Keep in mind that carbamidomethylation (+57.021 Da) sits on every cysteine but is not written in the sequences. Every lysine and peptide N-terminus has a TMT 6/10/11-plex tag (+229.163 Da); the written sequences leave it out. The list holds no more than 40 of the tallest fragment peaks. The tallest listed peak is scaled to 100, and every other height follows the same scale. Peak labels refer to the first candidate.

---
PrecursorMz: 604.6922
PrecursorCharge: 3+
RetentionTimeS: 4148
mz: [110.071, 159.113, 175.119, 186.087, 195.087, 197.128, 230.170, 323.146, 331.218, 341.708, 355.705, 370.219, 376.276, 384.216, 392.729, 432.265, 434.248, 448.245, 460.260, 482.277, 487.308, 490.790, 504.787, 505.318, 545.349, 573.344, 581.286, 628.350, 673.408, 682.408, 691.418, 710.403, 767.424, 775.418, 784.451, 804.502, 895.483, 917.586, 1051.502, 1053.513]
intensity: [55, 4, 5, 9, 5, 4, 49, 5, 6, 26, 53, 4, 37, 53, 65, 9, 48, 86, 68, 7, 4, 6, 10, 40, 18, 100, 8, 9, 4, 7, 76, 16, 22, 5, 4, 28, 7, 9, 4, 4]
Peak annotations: 376.276: y1+ +K, 505.318: y2+ +E, 691.418: y4+ +SV, 804.502: y5+ +I, 917.586: y6+ +L, 331.218: b1+ +T, 460.260: b2+ +E, 573.344: b3+ +L, 710.403: b4+ +H, 355.705: b4++, 767.424: b5+ +G, 384.216: b5++, 895.483: b6+ +Q, 448.245: b6++, 504.787: b7++ +L, 487.308: y2-H2O+, 673.408: y4-H2O+, 432.265: a2+, 545.349: a3+, 682.408: a4+, 186.087: int. GQ, 195.087: int. HG, 323.146: int. HGQ, 110.071: imm H, 230.170: tag ion
Best hit: TELHGQLISVEK
Confidence: 99%
Modified residues: only the fixed ones | Mass error: -0.6 ppm | Backbone bonds with an ion: 10 of 11 | Source protein: SAFB-like transcription modulator (Sltm, Q8CH25) | Position in protein: 448-459 | Species: Mus musculus | Measured neutral mass: 1811.055 Da | Residues the ladder does not order: S9-V10

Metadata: Source species: Mus musculus. Sample conditions: strain: C57BL/6J background; material: hippocampus; time: postnatal day 20; extract: total proteome (phospho-enrichment flow-through), high-pH reversed-phase fraction; tmt mix: 5 control and 5 Ndr1/2 double knockout hippocampi; fraction: high-pH fraction 4. Cleaved with trypsin. MS2 spectra: HCD, acquired on Orbitrap Eclipse.